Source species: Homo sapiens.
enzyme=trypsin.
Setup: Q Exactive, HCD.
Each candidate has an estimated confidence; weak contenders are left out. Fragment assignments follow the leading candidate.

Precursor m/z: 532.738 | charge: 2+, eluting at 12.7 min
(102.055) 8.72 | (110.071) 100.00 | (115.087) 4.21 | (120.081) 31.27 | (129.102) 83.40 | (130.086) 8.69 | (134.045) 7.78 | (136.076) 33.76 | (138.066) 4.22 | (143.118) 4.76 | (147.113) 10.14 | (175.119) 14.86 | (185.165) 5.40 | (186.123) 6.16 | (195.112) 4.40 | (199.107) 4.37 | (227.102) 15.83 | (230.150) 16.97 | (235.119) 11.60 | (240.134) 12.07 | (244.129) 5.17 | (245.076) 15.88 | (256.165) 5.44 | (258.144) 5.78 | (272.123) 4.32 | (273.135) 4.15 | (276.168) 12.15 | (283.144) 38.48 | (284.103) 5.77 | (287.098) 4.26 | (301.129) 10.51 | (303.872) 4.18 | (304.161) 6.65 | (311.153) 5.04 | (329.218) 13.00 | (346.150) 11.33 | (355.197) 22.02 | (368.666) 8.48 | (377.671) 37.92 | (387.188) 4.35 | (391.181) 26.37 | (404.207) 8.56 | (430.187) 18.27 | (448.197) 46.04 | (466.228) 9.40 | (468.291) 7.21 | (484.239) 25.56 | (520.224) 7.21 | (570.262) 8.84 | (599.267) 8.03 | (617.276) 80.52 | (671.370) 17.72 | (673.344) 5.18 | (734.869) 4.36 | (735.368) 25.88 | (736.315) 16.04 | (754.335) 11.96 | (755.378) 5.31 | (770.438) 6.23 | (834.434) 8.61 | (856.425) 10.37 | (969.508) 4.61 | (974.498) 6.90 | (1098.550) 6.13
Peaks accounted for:
| m/z | ion |
|---|---|
| 134.05 | y1 +D |
| 391.18 | y3 +KE |
| 520.22 | y4 +E |
| 617.28 | y5 +P |
| 754.34 | y6 +H |
| 377.67 | y6++ |
| 448.20 | b3 +FYH |
| 245.08 | y2-H2O |
| 599.27 | y5-H2O |
| 368.67 | y6-H2O++ |
| 430.19 | b3-H2O |
| 283.14 | a2 |
| 199.11 | int. PE-CO |
| 227.10 | int. PE |
| 230.15 | int. EK-CO |
| 235.12 | int. HP |
| 240.13 | int. EK-H2O |
| 258.14 | int. EK |
| 273.14 | int. YH-CO |
| 301.13 | int. YH |
| 355.20 | int. PEK |
| 387.19 | int. EKE |
| 484.24 | int. PEKE |
| 102.06 | immonium E |
| 110.07 | immonium H |
| 120.08 | immonium F |
| 136.08 | immonium Y |
Peptide call: FYHPEKED, almost certain
Mods: none
Formula: C49H65N11O16
Calculated monoisotopic mass: 1063.4611 Da
Explained intensity: 62%
Cleavages seen: 5 of 7
Protein: Complement C3 (C3, P01024)
Protein's organism: Homo sapiens
Peptide ends: one end was not made by the enzyme
Residues whose order the peaks leave open: F1-Y2, K6-E7